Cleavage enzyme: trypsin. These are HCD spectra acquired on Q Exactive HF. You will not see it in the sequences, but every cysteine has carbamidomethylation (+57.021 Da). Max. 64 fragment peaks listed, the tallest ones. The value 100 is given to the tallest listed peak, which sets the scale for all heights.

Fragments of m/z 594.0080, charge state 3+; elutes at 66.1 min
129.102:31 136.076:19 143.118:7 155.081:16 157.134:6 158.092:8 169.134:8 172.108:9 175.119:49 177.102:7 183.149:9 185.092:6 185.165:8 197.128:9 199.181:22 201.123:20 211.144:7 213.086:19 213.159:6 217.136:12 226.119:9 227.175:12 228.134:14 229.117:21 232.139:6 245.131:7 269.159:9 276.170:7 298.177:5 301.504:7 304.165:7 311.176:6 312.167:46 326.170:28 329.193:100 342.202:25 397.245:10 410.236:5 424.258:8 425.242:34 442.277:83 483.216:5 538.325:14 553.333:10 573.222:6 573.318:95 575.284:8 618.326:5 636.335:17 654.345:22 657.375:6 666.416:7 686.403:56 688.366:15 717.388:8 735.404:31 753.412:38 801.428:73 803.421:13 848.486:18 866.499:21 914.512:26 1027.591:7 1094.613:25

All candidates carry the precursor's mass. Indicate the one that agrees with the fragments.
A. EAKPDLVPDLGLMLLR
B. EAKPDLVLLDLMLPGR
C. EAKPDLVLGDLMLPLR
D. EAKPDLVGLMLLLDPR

EAKPDLVLLDLMLPGR, labeled B.

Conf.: very high, 99%
Fragment annotation: int. PG 155.081, y1-NH3 158.092, y1 175.119, int. LP-CO 183.149, int. PD-CO 185.092, int. LV-CO 185.165, int. LL-CO 199.181, int. DL-CO 201.123, int. LP 211.144, int. PD 213.086, int. LV 213.159, int. LM-CO 217.136, int. LL 227.175, int. DL 229.117, y2 232.139, int. LM 245.131, y3-NH3 312.167, int. PDL 326.170, y3 329.193, int. LLD 342.202, b8-NH3++ 425.242, y4 442.277, int. PDLVL 538.325, y5 573.318, b6-H2O 636.335, b6 654.345, y6 686.403, b7-H2O 735.404, b7 753.412, y7 801.428, b8-H2O 848.486, b8 866.499, y8 914.512, y9 1027.591, b10 1094.613